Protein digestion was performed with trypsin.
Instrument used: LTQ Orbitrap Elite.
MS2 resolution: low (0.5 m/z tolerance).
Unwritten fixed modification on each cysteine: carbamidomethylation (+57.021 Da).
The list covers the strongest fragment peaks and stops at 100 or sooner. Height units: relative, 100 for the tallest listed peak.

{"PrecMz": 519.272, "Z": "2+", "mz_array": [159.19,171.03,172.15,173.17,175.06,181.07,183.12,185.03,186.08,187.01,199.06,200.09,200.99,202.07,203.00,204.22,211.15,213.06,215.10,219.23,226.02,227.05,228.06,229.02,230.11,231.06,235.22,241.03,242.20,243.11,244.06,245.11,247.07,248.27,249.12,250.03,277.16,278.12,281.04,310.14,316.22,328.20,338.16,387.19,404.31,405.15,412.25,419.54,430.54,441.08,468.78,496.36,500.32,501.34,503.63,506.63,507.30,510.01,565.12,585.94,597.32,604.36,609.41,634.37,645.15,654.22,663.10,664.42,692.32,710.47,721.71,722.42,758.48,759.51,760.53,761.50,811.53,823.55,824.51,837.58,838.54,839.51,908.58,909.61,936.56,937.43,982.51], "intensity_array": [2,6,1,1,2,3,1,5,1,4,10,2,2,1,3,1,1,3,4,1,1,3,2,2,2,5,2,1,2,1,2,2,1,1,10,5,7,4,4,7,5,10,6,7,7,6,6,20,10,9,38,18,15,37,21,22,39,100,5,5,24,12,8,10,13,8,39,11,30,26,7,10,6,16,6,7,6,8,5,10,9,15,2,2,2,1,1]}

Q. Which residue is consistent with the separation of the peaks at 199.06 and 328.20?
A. The interval measures 129.14 and matches glutamate (E), residue mass 129.04.

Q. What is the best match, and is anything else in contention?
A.
- TPELTWER(+6.02): 99%

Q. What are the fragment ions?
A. 199.06 is b2, 328.20 is b3, 468.78 is y7^2, 496.36 is y3, 510.01 is precursor-H2O^2, 597.32 is y4, 710.47 is y5, 839.51 is y6, 936.56 is y7, 937.43 is y7 13C